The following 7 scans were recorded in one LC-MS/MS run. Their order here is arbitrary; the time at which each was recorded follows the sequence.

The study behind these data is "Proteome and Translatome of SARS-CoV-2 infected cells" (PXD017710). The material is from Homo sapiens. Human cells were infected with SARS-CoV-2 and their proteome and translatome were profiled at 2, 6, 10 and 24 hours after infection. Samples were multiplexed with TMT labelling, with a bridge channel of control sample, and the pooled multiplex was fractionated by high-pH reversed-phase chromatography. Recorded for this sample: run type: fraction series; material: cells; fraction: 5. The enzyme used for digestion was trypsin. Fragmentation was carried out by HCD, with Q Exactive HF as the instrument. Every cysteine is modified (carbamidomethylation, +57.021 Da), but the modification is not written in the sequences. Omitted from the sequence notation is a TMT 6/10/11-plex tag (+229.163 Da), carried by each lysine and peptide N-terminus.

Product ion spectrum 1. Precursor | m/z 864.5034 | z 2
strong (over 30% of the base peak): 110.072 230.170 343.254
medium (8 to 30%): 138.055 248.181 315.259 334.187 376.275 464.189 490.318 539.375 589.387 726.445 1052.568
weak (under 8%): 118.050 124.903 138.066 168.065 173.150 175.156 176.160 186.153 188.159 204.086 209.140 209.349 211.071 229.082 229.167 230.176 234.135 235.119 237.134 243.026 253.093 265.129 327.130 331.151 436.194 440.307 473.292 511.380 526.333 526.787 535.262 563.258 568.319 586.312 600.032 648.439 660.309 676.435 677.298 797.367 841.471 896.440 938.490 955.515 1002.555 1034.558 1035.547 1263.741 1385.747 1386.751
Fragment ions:
- y1 +K, 376.275
- y2 +N, 490.318
- y3 +V, 589.387
- y4 +H, 726.445
- y5 +D, 841.471
- y6 +N, 955.515
- y7 +P, 1052.568
- y7++, 526.787
- y10 +PVH, 1385.747
- b1 +I, 343.254
- b2 +P, 440.307
- b3 +V, 539.375
- b4 +H, 676.435
- b7 +PND, 1002.555
- y2-NH3, 473.292
- y6-NH3, 938.490
- y7-H2O, 1034.558
- y7-NH3, 1035.547
- y8-H2O++, 586.312
- a1, 315.259
- a3, 511.380
- a4, 648.439
- internal VH-CO, 209.140
- internal HP, 235.119
- internal VH, 237.134
- internal DH, 253.093
- internal PND, 327.130
- internal PVH, 334.187
- internal HPND, 464.189
- internal PNDHV, 563.258
- internal PVHPND, 660.309
- internal PNDHVN, 677.298
- immonium H, 110.072
- tag ion, 230.170
- y10 iso1, 1386.751
Assignment: IPVHPNDHVNK, confident
Retention time: 32.3 min

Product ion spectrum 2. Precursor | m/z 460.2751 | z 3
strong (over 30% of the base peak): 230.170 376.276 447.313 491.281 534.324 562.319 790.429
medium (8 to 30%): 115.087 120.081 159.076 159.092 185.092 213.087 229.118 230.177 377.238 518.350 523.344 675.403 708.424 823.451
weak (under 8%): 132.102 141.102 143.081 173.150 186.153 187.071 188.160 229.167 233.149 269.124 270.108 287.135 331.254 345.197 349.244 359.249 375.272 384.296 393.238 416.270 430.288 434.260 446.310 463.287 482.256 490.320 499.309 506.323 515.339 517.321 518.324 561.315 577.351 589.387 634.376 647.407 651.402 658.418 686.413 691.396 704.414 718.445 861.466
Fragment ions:
- y1 +K, 376.276
- y2 +A, 447.313
- y3 +A, 518.350
- y4 +A, 589.387
- y5 +D, 704.414
- b1 +F, 377.238
- b2 +G, 434.260
- b3 +G, 491.281
- b4 +A, 562.319
- b5 +L, 675.403
- b6 +D, 790.429
- b7 +A, 861.466
- y1-NH3, 359.249
- y2-NH3, 430.288
- a1, 349.244
- a3, 463.287
- a4, 534.324
- a5, 647.407
- internal AA-CO, 115.087
- internal AA, 143.081
- internal DA-CO, 159.076
- internal DA, 187.071
- internal LD, 229.118
- immonium F, 120.081
- tag ion, 230.170
Assignment: FGGALDAAAK, confident
Retention time: 66.5 min

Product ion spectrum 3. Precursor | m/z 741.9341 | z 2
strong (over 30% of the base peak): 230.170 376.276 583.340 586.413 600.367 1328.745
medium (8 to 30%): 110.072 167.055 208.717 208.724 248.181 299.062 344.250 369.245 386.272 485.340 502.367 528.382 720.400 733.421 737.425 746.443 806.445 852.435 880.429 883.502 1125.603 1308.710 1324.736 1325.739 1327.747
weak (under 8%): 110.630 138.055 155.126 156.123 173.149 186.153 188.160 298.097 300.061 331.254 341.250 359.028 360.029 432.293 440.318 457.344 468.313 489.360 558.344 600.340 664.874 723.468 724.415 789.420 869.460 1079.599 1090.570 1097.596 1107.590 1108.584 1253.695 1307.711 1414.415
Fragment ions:
- y1 +K, 376.276
- y2 +I, 489.360
- y3 +P, 586.413
- y4 +C, 746.443
- y5 +H, 883.502
- y7 +VD, 1097.596
- b1 +R, 386.272
- b2 +V, 485.340
- b3 +D, 600.367
- b4 +H, 737.425
- b7 +CPI, 1107.590
- b2-NH3, 468.313
- b3-NH3, 583.340
- b4-NH3, 720.400
- b5-NH3, 880.429
- b7-NH3, 1090.570
- a2, 457.344
- a7, 1079.599
- prec-NH3++, 733.421
- internal HC, 298.097
- immonium H, 110.072
- tag ion, 230.170
Assignment: RVDHCPIK, confident
Retention time: 14.9 min

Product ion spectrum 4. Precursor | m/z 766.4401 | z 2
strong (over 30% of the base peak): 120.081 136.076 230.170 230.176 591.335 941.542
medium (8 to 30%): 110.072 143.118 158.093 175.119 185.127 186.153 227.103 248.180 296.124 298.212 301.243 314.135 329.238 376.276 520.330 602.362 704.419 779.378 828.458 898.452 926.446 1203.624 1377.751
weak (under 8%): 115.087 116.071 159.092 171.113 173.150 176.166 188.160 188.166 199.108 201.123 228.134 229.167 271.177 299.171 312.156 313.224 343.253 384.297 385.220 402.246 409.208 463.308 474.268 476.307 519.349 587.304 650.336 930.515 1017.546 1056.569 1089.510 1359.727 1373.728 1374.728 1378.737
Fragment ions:
- y1 +R, 175.119
- y4 +GGI, 402.246
- y6 +SL, 602.362
- y8 +PE, 828.458
- y9 +L, 941.542
- y10 +D, 1056.569
- b1 +V, 329.238
- b2 +F, 476.307
- b3 +D, 591.335
- b4 +L, 704.419
- b6 +PE, 930.515
- b7 +S, 1017.546
- y1-NH3, 158.093
- y2-NH3, 271.177
- y4-NH3, 385.220
- a1, 301.243
- internal LG-CO, 143.118
- internal LG, 171.113
- internal PE-CO, 199.108
- internal SL, 201.123
- internal PE, 227.103
- internal LGG, 228.134
- internal PES-H2O, 296.124
- internal PES, 314.135
- immonium F, 120.081
- tag ion, 230.170
Assignment: VFDLPESLGGIR, confident
Retention time: 117.1 min

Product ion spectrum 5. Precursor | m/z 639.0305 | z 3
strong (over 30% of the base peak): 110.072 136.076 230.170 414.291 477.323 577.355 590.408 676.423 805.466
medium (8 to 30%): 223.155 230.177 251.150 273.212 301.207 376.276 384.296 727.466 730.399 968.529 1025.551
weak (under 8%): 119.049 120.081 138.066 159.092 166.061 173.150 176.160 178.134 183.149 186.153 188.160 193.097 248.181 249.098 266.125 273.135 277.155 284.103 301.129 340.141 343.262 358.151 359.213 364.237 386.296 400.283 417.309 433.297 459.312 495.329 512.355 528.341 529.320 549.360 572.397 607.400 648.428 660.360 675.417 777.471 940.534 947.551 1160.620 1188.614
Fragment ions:
- y1 +K, 376.276
- y2 +T, 477.323
- y3 +I, 590.408
- y4 +H, 727.466
- y4++, 364.237
- y6 +GY, 947.551
- b1 +A, 301.207
- b2 +I, 414.291
- b3 +Y, 577.355
- b4 +V, 676.423
- b5 +E, 805.466
- b6 +Y, 968.529
- b7 +G, 1025.551
- b8 +Y, 1188.614
- y2-H2O, 459.312
- y3-H2O, 572.397
- a1, 273.212
- a2, 386.296
- a3, 549.360
- a4, 648.428
- a5, 777.471
- a6, 940.534
- a8, 1160.620
- internal HI-CO, 223.155
- internal HI, 251.150
- internal YH-CO, 273.135
- internal IY, 277.155
- internal YH, 301.129
- internal GYH, 358.151
- immonium H, 110.072
- immonium Y, 136.076
- tag ion, 230.170
Assignment: AIYVEYGYHITK, confident
Retention time: 77.0 min

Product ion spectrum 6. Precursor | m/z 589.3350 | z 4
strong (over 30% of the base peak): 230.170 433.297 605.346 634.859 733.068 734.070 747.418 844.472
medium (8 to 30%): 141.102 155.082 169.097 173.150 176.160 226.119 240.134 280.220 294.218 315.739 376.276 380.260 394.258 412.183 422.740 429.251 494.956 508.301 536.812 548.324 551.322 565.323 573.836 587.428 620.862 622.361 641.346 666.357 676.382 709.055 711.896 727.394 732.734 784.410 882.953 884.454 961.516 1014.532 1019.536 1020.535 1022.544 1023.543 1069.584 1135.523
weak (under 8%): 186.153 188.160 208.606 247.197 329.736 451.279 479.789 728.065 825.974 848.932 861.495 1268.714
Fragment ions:
- y1 +K, 376.276
- y2 +G, 433.297
- y3 +D, 548.324
- y4 +G, 605.346
- y5 +A, 676.382
- y6 +A, 747.418
- y7 +P, 844.472
- y7++, 422.740
- y10 +PGA, 1069.584
- y15++, 727.394
- y17++ +GG, 784.410
- y18++ +E, 848.932
- y19++ +A, 884.454
- b1 +K, 587.428
- b1++, 294.218
- b2++ +A, 329.736
- b3++ +E, 394.258
- b5++ +GG, 451.279
- b6++ +G, 479.789
- b7++ +G, 508.301
- b8++ +G, 536.812
- b9++ +G, 565.323
- b10+++ +R, 429.251
- b18++, 961.516
- b18+++, 641.346
- b10-NH3, 1268.714
- b10-NH3++, 634.859
- b12-NH3++, 711.896
- internal AP-CO, 141.102
- internal PG, 155.082
- internal AP, 169.097
- internal PGA, 226.119
- internal APA, 240.134
- internal PAAGD, 412.183
- tag ion, 230.170
Assignment: KAEGGGGGGRPGAPAAGDGK, confident
Retention time: 14.2 min

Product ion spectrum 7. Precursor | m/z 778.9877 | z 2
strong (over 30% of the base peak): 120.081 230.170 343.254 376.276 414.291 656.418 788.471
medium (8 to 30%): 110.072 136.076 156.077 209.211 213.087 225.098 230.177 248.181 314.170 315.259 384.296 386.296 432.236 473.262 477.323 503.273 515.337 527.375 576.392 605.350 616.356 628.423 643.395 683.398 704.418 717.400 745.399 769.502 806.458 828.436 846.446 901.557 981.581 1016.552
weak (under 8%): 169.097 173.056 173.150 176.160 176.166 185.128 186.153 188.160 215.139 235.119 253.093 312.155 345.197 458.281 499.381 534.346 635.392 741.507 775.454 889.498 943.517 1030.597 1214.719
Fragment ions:
- y1 +K, 376.276
- y2 +T, 477.323
- y3 +V, 576.392
- y5 +PD, 788.471
- y6 +L, 901.557
- y7 +E, 1030.597
- y9 +AL, 1214.719
- b1 +L, 343.254
- b2 +A, 414.291
- b3 +L, 527.375
- b4 +E, 656.418
- b5 +L, 769.502
- b7 +PD, 981.581
- a1, 315.259
- a2, 386.296
- a3, 499.381
- a4, 628.423
- a5, 741.507
- internal AL, 185.128
- internal PD, 213.087
- internal PDV, 312.155
- internal ALE, 314.170
- tag ion, 230.170
Assignment: LALELPDVTK, confident
Retention time: 112.4 min